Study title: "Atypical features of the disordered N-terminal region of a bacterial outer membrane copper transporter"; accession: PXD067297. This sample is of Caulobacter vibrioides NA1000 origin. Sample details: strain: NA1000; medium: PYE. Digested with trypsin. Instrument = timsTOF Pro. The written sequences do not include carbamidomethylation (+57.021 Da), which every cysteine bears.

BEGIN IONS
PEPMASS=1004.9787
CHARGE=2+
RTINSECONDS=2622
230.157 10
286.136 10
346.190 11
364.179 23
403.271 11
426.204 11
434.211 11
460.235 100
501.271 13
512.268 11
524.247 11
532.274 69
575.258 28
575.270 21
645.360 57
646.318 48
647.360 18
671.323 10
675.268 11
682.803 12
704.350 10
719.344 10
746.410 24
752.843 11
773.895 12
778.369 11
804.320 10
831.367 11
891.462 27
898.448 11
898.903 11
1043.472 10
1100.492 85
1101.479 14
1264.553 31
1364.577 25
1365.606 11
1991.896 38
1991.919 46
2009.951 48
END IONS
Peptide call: DVFVALTYGDPNAADPTKD 90%
Elemental formula: C89H133N21O32; Theoretical neutral mass: 2007.9426 Da; Precursor error: +0.1 ppm; Matched intensity: 45%; Bonds covered: 7 of 18; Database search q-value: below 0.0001; Protein match: ABC transporter ATP-binding protein (CCNA_00188, A0A0H3C4N4); Position in protein: 302-320; Observed mass: 2007.943 Da
Ions assigned:
460.235  y4
532.274  b5
575.270  y5
645.360  b6
682.803  y13^2
746.410  b7
891.462  b8-18
1043.472  y10
1100.492  y11
1364.577  y13